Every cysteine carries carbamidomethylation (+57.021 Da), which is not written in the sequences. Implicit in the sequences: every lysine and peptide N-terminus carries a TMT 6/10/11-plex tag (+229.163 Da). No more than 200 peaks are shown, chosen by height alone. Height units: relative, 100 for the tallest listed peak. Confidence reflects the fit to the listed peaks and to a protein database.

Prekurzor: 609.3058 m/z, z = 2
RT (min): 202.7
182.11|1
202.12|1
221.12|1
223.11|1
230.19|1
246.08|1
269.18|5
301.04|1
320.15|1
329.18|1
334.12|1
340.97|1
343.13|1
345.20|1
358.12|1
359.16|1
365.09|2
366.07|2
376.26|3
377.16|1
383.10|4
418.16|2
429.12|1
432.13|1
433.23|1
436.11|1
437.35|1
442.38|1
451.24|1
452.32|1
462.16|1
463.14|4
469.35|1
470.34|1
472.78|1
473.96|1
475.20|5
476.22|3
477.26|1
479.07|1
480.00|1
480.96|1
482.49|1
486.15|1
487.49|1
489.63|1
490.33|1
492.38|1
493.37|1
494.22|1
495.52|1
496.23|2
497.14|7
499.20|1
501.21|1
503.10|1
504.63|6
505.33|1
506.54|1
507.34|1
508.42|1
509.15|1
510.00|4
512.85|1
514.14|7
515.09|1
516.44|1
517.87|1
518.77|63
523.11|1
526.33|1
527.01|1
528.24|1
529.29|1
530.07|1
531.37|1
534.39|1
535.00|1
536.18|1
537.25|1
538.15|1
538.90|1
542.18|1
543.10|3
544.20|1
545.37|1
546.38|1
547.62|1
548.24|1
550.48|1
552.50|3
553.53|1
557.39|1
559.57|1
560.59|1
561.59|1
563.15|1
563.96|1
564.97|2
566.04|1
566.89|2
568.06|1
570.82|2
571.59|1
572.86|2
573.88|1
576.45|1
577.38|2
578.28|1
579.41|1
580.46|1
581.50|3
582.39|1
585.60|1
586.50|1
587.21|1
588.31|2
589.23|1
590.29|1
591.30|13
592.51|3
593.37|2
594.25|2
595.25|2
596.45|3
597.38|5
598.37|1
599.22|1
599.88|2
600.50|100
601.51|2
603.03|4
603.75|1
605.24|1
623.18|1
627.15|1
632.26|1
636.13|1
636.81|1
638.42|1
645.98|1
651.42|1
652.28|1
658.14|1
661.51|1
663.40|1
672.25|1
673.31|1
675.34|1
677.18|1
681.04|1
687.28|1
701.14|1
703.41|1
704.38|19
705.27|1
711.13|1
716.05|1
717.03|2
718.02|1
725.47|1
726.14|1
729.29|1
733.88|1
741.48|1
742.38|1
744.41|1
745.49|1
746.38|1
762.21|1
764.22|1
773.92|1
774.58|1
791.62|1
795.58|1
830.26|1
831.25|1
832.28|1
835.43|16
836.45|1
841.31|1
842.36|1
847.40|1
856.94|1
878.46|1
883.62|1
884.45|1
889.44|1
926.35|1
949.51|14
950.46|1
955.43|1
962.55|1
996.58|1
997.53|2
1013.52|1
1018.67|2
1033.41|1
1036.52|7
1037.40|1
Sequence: VFEVMNSY
ID confidence: 0.99
Modifications: only the fixed ones | Elemental formula: C53[13C]4H85N10[15N]O16S | Monoisotopic mass: 1216.6001 Da | Explained intensity: 41% | Backbone bonds with an ion: 4 of 7 | Measured neutral mass: 1216.597 Da | Peptide ends: one end was not made by the enzyme | Residues the ladder does not order: V1-V4
Fragment assignments:
ion	m/z
y2 +SY	269.18
y3 +N	383.10
y4 +M	514.14
b4	704.38
b5 +M	835.43
b6 +N	949.51
b7 +S	1036.52
y3-NH3	366.07
y4-NH3	497.14
a3	577.38
p-H2O++	600.50
y4 M+1	515.09
b4 M+1	705.27
b5 M+1	836.45
b6 M+1	950.46
b7 M+1	1037.40

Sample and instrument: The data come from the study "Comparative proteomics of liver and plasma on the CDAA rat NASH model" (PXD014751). Sample from Rattus norvegicus. Recorded for this sample: strain: Han Wistar (RjHan:WI); time: 12 weeks on diet; diet: CDAA and CSAA animals mixed in one TMT plex. Digestion: trypsin. Mass spectrometer Orbitrap Fusion Lumos, fragmentation CID. Low-resolution MS/MS; allow 0.5 m/z on fragment masses.